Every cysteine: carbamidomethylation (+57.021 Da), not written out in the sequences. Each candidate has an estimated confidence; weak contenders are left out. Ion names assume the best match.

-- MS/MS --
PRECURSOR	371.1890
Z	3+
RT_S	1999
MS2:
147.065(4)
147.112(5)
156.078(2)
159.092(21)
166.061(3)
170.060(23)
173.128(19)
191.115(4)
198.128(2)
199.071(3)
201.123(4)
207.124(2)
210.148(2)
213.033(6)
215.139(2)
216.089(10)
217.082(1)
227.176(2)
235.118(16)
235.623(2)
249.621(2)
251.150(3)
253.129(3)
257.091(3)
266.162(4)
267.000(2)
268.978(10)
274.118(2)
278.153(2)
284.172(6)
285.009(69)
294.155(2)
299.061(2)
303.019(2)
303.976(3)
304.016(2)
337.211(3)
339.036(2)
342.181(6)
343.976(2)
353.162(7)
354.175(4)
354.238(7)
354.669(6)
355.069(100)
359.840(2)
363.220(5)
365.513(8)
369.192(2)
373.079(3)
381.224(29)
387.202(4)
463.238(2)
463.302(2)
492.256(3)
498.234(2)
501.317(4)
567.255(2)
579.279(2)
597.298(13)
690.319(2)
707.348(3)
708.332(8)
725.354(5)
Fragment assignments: y1+ at 147.112; immonium W at 159.092; y3++ at 191.115; y2-H2O+ at 266.162; b2+ at 274.118; y2+ at 284.172; y6-H2O++ at 354.175; y6-NH3++ at 354.669; precursor-NH3+++ at 365.513; b3-H2O+ at 369.192; y3+ at 381.224; b3+ at 387.202; y8++ at 463.238; y4-H2O+ at 492.256; b4-NH3+ at 498.234; y5+ at 597.298; y6-H2O+ at 707.348; y6-NH3+ at 708.332; y6+ at 725.354
Match: WSLQSEPHK [99%]
PTMs: none
Molecular formula: C50H74N14O15
Calculated monoisotopic mass: 1110.5458 Da
Precursor error: -0.6 ppm
Matched intensity: 27%
Bond coverage: 7 of 8
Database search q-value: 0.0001
Taxon: Danio rerio
Order not shown by the fragments: S5-E6

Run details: The sample material stems from Danio rerio. Conditions of this sample: material: photoreceptor outer segments (retina); genotype: bbs1 knockout; time: adult, 5 months; extract: sucrose gradient enriched outer segments. Digested with trypsin. Fragmentation by HCD; spectra measured on Q Exactive HF.